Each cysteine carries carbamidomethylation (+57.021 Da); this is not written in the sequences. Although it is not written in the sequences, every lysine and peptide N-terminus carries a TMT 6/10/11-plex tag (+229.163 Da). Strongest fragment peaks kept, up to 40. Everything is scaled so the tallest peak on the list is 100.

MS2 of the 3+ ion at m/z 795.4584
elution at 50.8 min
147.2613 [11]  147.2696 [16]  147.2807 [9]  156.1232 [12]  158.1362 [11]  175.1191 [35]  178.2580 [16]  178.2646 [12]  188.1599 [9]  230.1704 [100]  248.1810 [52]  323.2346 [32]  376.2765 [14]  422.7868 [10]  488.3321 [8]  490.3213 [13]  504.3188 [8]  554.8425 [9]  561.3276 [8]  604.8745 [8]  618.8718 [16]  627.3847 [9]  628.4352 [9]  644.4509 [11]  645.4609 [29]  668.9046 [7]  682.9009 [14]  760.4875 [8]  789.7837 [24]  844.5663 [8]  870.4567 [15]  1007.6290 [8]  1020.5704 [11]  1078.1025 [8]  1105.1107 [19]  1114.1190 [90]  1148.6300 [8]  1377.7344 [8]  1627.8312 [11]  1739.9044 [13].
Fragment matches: 175.1191 = y1, 645.4609 = y3, 323.2346 = y3²⁺, 760.4875 = y4, 1020.5704 = y6, 1148.6300 = y7, 1377.7344 = y9, 1627.8312 = y11, 644.4509 = b2, 844.5663 = b4, 422.7868 = b4²⁺, 1007.6290 = b5, 504.3188 = b5²⁺, 554.8425 = b6²⁺, 618.8718 = b7²⁺, 682.9009 = b8²⁺, 1739.9044 = b11, 870.4567 = b11²⁺, 628.4352 = y3-NH3, 789.7837 = precursor-NH3³⁺, 230.1704 = whole tag
Call: GKLSYTQQMEDLKR
Confidence: 0.99
Modifications: only the fixed ones; Monoisotopic mass: 2383.3502 Da; Error: +1.3 ppm; Intensity explained: 54%; Neutral mass: 2383.353 Da; Order not shown by the fragments: G1-K2, M9-E10, L12-K13

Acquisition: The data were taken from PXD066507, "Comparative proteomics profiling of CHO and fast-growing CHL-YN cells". The sample originates from Cricetulus griseus. Recorded for this sample: tmt channels: CHO-K1-IgG cells, CHL-YN-IgG cells, lung tissue (triplicates); fraction: 24. Peptides were produced with trypsin as the protease. Peptides were fragmented with HCD and the spectra were recorded on Orbitrap Fusion Lumos.